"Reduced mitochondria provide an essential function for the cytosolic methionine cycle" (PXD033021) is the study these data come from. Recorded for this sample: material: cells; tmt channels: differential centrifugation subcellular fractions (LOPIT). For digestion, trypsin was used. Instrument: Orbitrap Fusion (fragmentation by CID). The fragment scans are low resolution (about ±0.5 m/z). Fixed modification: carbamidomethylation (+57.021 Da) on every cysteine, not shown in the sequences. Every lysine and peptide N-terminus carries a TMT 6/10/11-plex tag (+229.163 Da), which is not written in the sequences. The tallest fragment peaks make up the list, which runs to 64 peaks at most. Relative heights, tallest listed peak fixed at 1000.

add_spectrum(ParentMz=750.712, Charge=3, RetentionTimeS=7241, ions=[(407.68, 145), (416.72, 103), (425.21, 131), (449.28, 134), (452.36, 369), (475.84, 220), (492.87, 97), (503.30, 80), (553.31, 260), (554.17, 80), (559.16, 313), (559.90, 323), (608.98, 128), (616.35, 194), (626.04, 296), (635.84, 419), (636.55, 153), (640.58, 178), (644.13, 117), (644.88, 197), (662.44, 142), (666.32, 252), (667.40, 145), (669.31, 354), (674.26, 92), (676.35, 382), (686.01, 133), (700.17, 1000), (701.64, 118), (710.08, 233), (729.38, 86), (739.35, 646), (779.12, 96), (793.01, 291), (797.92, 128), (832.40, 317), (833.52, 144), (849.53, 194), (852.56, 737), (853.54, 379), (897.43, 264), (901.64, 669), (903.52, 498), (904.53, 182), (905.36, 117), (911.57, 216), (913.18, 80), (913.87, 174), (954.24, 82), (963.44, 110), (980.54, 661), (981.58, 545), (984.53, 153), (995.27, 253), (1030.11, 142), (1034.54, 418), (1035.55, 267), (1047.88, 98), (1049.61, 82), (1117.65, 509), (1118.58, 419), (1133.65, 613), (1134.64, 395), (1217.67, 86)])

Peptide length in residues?
Length: 17 residues.

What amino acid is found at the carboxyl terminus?
The residue is arginine (R).

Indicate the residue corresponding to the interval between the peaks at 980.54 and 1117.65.
For a gap of 137.11, the match is histidine (H), with residue mass 137.06.

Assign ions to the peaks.
y3 425.21, y4 553.31, y5 666.32, y6 852.56, y7 980.54, y8 1117.65, y8++ 559.16, y9++ 608.98, y10++ 674.26, y11++ 710.08, b3 503.30, b4 616.35, b6 832.40, b7 903.52, b8 1034.54, b9 1133.65, b10++ 635.84, b11++ 700.17, b12++ 793.01, b13++ 849.53, b15++ 995.27, y4 isotope 554.17, y5 isotope 667.40, b6 isotope 833.52, y6 isotope 853.54, b7 isotope 904.53, b8 isotope 1035.55, y8 isotope 1118.58, b9 isotope 1134.64

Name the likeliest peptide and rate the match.
- DASISEAMVHQWIQYSR, near certain, 99%

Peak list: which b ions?
b3, b4, b6, b7, b8, b9, b10, b11, b12, b13 and b15.

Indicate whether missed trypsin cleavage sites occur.
No site was missed.

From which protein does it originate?
Ankyrin repeat protein (PAPYR_10338, A0ABQ8U654), residues 2024 to 2040.